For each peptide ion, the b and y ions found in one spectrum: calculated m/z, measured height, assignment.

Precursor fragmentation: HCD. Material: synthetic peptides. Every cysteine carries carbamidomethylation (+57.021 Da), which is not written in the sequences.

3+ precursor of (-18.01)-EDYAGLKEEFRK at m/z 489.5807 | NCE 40
147.113	3.0% y1
225.645	2.0% y3++
227.066	10.0% b2
303.214	6.0% y2
354.687	9.0% y5++
390.130	18.0% b3
418.735	40.0% y6++
450.282	33.0% y3
461.167	6.0% b4
503.788	30.0% y8++
518.188	3.0% b5
539.306	34.0% y9++
579.325	33.0% y4
620.838	4.0% y10++
708.367	100.0% y5
836.462	36.0% y6
1006.568	4.0% y8
1077.605	1.0% y9

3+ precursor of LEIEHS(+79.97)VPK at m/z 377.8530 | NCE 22
147.113	24.0% y1
243.134	45.0% b2
244.166	47.0% y2
324.149	15.0% y5++
343.234	4.0% y3
388.671	14.0% y6++
445.213	100.0% y7++
509.734	80.0% y8++
510.232	42.0% y4
647.291	9.0% y5
776.334	9.0% y6

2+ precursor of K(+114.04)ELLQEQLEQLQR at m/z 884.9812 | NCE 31
175.119	20.0% y1
303.178	22.0% y2
372.188	39.0% b2
416.262	23.0% y3
485.272	63.0% b3
544.320	37.0% y4
586.307	2.0% y9++
598.356	41.0% b4
613.325	3.0% b9++
673.363	39.0% y5
699.391	2.0% y11++
726.414	18.0% b5
786.447	35.0% y6
855.457	14.0% b6
914.505	47.0% y7
983.516	9.0% b7
1043.548	79.0% y8
1096.600	8.0% b8
1171.607	100.0% y9
1225.642	6.0% b9
1284.691	65.0% y10
1353.701	4.0% b10
1397.775	60.0% y11
1466.785	2.0% b11
1526.817	13.0% y12
1594.844	2.0% b12

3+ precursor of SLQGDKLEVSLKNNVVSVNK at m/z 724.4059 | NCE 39
147.113	59.0% y1
201.123	45.0% b2
261.156	100.0% y2
329.182	9.0% b3
360.224	23.0% y3
386.203	3.0% b4
447.256	60.0% y4
501.230	7.0% b5
546.325	32.0% y5
629.325	9.0% b6
645.393	8.0% y6
706.891	6.0% b13++
715.404	4.0% y13++
742.409	25.0% b7
759.436	12.0% y7
763.912	7.0% b14++
871.452	24.0% b8
873.479	23.0% y8
970.520	15.0% b9
1001.574	11.0% y9
1057.552	8.0% b10
1170.636	9.0% b11
1201.690	6.0% y11

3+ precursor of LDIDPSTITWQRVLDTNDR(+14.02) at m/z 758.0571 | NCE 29
189.135	3.0% y1
229.118	19.0% b2
342.202	3.0% b3
457.229	10.0% b4
519.252	7.0% y4
634.279	1.0% y5
658.839	3.0% y10++
709.363	8.0% y11++
765.905	5.0% y12++
816.429	6.0% y13++
859.945	10.0% y14++
908.471	100.0% y15++
965.984	31.0% y16++
1022.527	15.0% y17++
1080.040	8.0% y18++

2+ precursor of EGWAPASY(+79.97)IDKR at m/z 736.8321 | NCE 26
175.119	5.0% y1
303.214	18.0% y2
373.151	25.0% b3
444.188	24.0% b4
515.242	65.0% y8++
550.760	33.0% y9++
643.800	9.0% y10++
672.311	6.0% y11++
774.355	3.0% y5
861.387	9.0% y6
932.424	6.0% y7
1029.476	100.0% y8
1100.514	13.0% y9
1170.450	3.0% b10

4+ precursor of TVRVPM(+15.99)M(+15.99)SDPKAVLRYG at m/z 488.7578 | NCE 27
201.123	6.0% b2
277.176	2.0% b5++
350.694	5.0% b6++
357.224	6.0% b3
403.748	5.0% y7++
424.212	4.0% b7++
452.274	100.0% y8++
456.293	14.0% b4
467.728	2.0% b8++
499.579	1.0% y13+++
508.288	4.0% y4
525.241	10.0% b9++
553.304	2.0% y10++
584.636	17.0% y15+++
607.356	5.0% y5
617.659	6.0% y16+++
626.821	4.0% y11++
678.393	21.0% y6
700.381	4.0% b6
806.488	3.0% y7